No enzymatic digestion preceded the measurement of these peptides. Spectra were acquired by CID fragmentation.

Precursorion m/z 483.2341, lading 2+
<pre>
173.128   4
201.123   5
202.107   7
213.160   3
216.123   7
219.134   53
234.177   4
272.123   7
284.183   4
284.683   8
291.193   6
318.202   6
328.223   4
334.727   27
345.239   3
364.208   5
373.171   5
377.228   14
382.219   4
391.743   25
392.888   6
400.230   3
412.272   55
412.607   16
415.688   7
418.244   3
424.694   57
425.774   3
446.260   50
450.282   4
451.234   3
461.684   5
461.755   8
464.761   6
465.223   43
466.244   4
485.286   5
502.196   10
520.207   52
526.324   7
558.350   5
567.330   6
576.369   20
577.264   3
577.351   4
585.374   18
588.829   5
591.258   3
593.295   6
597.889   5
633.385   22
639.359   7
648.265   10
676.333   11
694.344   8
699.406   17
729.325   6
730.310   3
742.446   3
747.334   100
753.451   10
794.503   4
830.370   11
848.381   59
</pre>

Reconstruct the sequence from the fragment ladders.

Taking the precursor at m/z 483.2341 with its charge of 2+, we get a neutral mass of 964.454 Da.

With water plus a proton (19.018) as the starting point, the y ladder from the C-terminus reads:
y2 219.134: +200.116 = a gap, perhaps L/I + S, or T + V
y3 318.202: +99.068 = V
y4 446.260: +128.058 = Q
y5 593.295: +147.035 = M(+15.99)
y6 694.344: +101.049 = T
The last y ion falls 271.12 short of MH+, which corresponds to a gap, perhaps D + R

b series from the N-terminal end, starting value H+ (1.007):
b(n) 272.123: +271.116 = a gap, perhaps D + R
b(n) 373.171: +101.048 = T
b(n) 520.207: +147.036 = M(+15.99)
b(n) 648.265: +128.058 = Q
b(n) 747.334: +99.069 = V
b(n) 848.381: +101.047 = T
The whole peptide (MH+ - H2O) lies 99.07 above the last b ion, matching V

Result: {271.116}TM(+15.99)QVTV, incomplete where a mass is shown.

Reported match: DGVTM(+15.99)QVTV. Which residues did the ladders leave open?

- DGV: calculated 271.117, observed 271.116
The whole peptide comes to 964.454 Da, against 964.454 measured.

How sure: very high
Interpreted peaks: 201.12 y2-18 | 219.13 y2 | 272.12 b3 | 318.20 y3 | 373.17 b4 | 446.26 y4 | 451.23 precursor-64(2+) | 502.20 b5-18 | 520.21 b5 | 593.30 y5 | 648.27 b6 | 676.33 y6-18 | 694.34 y6 | 729.33 b7-18 | 730.31 b7-17 | 747.33 b7 | 830.37 b8-18 | 848.38 b8